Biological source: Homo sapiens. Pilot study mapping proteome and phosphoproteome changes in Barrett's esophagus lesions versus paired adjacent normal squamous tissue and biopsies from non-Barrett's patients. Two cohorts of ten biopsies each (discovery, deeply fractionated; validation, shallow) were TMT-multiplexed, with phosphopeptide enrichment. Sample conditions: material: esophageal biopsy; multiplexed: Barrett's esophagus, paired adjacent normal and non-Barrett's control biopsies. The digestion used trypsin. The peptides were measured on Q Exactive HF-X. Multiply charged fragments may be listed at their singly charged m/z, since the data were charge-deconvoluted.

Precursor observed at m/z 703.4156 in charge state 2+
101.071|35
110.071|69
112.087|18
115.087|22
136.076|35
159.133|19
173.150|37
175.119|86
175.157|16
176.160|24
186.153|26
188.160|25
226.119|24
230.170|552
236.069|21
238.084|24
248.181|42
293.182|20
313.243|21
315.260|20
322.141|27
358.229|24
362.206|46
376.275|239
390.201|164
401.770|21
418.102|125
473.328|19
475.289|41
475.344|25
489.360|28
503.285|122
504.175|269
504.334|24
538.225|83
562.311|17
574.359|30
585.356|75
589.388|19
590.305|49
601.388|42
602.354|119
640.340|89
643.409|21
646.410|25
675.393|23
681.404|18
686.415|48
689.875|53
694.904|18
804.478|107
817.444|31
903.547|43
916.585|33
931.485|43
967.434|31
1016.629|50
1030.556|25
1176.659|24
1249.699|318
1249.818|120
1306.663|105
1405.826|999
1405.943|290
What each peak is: 376.275 = y1; 475.344 = y2; 589.388 = y3; 646.410 = y4; 804.478 = y6; 903.547 = y7; 1016.629 = y8; 390.201 = b1; 503.285 = b2; 602.354 = b3; 817.444 = b6; 931.485 = b7; 1030.556 = b8; 362.206 = a1; 475.289 = a2; 574.359 = a3; 694.904 = p-NH3²⁺; 1405.826 = p; 230.170 = whole tag
Assignment: [TMT6plex]-C[Carbamidomethyl]LVTGGNVK[TMT6plex]
Match probability: 0.99
Lower-ranked matches: none
Mods: a TMT 6/10/11-plex tag on the N-terminus, carbamidomethylation on C1 and a TMT 6/10/11-plex tag on K9
Molecular formula: C55[13C]8H110N14[15N]2O17S
Precursor mass error: +0.1 ppm
Protein: Cell cycle checkpoint control protein RAD9A (RAD9A, Q99638)
Observed mass: 1404.817 Da